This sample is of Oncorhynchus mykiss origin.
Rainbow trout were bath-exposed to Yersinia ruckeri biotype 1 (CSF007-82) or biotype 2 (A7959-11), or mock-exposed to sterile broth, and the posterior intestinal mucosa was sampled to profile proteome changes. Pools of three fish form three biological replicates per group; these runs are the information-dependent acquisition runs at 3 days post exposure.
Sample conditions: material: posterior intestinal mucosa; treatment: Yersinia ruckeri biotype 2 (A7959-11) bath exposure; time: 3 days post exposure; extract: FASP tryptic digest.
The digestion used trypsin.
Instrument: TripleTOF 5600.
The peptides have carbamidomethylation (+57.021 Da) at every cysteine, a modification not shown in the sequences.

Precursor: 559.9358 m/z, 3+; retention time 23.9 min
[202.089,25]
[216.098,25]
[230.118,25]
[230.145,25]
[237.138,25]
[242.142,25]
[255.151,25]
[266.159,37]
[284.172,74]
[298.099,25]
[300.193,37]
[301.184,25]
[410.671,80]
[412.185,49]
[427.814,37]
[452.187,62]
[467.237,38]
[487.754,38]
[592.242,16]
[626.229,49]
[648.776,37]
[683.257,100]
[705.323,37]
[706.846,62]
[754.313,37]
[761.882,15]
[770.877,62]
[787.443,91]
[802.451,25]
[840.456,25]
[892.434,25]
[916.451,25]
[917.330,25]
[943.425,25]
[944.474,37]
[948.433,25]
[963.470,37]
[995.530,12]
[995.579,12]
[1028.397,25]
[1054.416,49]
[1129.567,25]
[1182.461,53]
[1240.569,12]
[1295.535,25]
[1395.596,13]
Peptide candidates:
#1 HQADACHAYQIVHK, probability 99%
Modified residues: only the fixed ones
Formula: C72H108N24O21S
Precursor mass error: +0.8 ppm
Explained intensity: 38%
Observed mass: 1676.786 Da
Order not fixed by the main ion series: A3-D4, A5-C6, H7-A8, H13-K14
Ions assigned:
[202.089,25] unknown
[216.098,25] unknown
[230.118,25] unknown
[230.145,25] unknown
[237.138,25] unknown
[242.142,25] unknown
[255.151,25] unknown
[266.159,37] y2-18
[284.172,74] y2
[298.099,25] unknown
[300.193,37] unknown
[301.184,25] unknown
[410.671,80] unknown
[412.185,49] unknown
[427.814,37] unknown
[452.187,62] b4
[467.237,38] unknown
[487.754,38] unknown
[592.242,16] unknown
[626.229,49] unknown
[648.776,37] unknown
[683.257,100] b6
[705.323,37] unknown
[706.846,62] y12^2
[754.313,37] unknown
[761.882,15] unknown
[770.877,62] y13^2
[787.443,91] y6
[802.451,25] unknown
[840.456,25] unknown
[892.434,25] unknown
[916.451,25] unknown
[917.330,25] unknown
[943.425,25] unknown
[944.474,37] unknown
[948.433,25] unknown
[963.470,37] unknown
[995.530,12] y8
[995.579,12] unknown
[1028.397,25] unknown
[1054.416,49] b9
[1129.567,25] unknown
[1182.461,53] b10
[1240.569,12] unknown
[1295.535,25] b11
[1395.596,13] unknown